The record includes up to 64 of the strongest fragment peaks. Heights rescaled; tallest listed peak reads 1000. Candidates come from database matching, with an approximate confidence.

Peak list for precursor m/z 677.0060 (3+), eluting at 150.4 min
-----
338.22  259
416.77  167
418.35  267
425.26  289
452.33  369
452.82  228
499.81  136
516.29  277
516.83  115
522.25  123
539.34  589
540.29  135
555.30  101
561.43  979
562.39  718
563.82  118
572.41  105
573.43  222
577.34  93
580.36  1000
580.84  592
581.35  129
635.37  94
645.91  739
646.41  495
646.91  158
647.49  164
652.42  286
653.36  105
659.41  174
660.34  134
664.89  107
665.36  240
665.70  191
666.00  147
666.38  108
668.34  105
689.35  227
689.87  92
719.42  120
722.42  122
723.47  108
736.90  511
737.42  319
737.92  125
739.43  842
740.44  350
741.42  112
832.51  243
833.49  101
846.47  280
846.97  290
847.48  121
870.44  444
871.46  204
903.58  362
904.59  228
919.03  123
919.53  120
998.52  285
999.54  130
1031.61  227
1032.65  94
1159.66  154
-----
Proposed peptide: [+304.2054]-IWDLAQQMSLNSYR - 0.99
PTMs: an iTRAQ 8-plex tag on the N-terminus
Share of listed intensity explained: 58%
Backbone bonds with an ion: 11 of 13
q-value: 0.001
Species: Rattus norvegicus
Residues whose order the peaks leave open: W2-D3, Y13-R14
Labelled peaks: 580.36 [b7^2]; 739.43 [y6]; 645.91 [b8^2]; 539.34 [y4]; 736.90 [b10-H2O^2]; 870.44 [y7]; 452.33 [b5^2]; 903.58 [b5]; 740.44 [y6 isotope]; 425.26 [y3]; 652.42 [y5]; 998.52 [y8]; 846.47 [b12^2]; 418.35 [b1]; 338.22 [y2]; 832.51 [b4]; 904.59 [b5 isotope]; 1031.61 [b6]; 689.35 [b9^2]; 871.46 [y7 isotope]; 1159.66 [b7]; 499.81 [y8^2]; 540.29 [y4 isotope]; 999.54 [y8 isotope]; 919.03 [b13-H2O^2]; 522.25 [y4-NH3]; 722.42 [y6-NH3]; 719.42 [b3]; 563.82 [y9^2]; 653.36 [y5 isotope]; 833.49 [b4 isotope]; 635.37 [y5-NH3]; 1032.65 [b6 isotope]

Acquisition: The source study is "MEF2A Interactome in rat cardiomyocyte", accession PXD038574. Organism of origin: Rattus norvegicus. Sample conditions: strain: Sprague Dawley; material: primary neonatal cardiomyocytes; treatment: anti-Flag immunoprecipitation; medium: DMEM/F12 with 10% fetal bovine serum; mixed conditions: 3 Flag-MEF2A transfected and 3 non-transfected control IPs. Proteins were proteolysed with trypsin. Tandem mass spectra were obtained on Orbitrap Fusion by means of CID fragmentation. Low-resolution MS/MS; allow 0.5 m/z on fragment masses.